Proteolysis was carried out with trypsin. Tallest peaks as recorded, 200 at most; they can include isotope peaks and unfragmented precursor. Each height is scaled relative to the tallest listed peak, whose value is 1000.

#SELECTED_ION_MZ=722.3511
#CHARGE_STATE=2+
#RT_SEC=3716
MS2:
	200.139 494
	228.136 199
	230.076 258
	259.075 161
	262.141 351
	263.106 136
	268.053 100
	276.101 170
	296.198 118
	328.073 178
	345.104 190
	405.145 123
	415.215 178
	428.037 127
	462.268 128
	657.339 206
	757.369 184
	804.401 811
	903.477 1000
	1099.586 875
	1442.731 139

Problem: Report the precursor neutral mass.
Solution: (m/z − 1.00728) × 2 = 1442.688 Da.

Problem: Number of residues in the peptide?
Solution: A total of 12 residues.

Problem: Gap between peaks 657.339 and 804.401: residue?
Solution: The peaks are 147.062 apart, matching phenylalanine (F) with residue mass 147.068.

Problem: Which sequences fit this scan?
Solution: DNDPVVFLEHMK
Posterior probability: 0.99

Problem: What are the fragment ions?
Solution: 230.076 -> b2 | 296.198 -> int. PVV | 328.073 -> b3-NH3 | 345.104 -> b3 | 415.215 -> y3 | 657.339 -> y5 | 804.401 -> y6 | 903.477 -> y7 | 1099.586 -> y9

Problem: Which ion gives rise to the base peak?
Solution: You are looking at y7 at m/z 903.477, which corresponds to the last 7 residues (VFLEHMK), charge 1+.